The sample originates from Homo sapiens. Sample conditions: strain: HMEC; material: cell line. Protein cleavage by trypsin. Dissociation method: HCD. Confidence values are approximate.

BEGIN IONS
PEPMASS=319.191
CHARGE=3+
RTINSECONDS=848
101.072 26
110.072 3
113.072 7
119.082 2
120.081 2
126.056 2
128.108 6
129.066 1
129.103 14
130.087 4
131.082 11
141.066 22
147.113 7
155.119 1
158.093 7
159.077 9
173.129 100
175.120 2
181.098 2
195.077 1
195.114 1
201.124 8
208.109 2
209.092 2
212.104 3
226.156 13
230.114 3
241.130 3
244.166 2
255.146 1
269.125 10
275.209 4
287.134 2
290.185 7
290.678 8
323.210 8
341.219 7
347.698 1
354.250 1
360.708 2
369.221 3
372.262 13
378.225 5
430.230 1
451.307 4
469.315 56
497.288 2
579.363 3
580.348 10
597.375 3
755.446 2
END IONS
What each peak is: 101.072 is imm. Q | 129.103 is y1-18 | 130.087 is y1-17 | 131.082 is internal GT-28 | 141.066 is internal GT-18 | 147.113 is y1 | 159.077 is internal GT | 173.129 is a2 | 195.114 is internal PP | 201.124 is b2 | 212.104 is internal TQ-18 | 226.156 is internal PK | 230.114 is internal TQ | 269.125 is internal GTQ-18 | 275.209 is y2 | 287.134 is internal GTQ | 290.678 is y5-17(2+) | 323.210 is internal PPK | 354.250 is y3-18 | 369.221 is y7-18(2+) | 372.262 is y3 | 378.225 is y7(2+) | 451.307 is y4-18 | 469.315 is y4 | 580.348 is y5-17 | 597.375 is y5 | 755.446 is y7
Possible peptides:
* SLGTQPPKK	0.99
Mods: none | Monoisotopic mass: 954.5498 Da | From protein: Nucleolar and coiled-body phosphoprotein 1 (NOLC1, Q14978) | Protein positions: 303-311 | Organism: Homo sapiens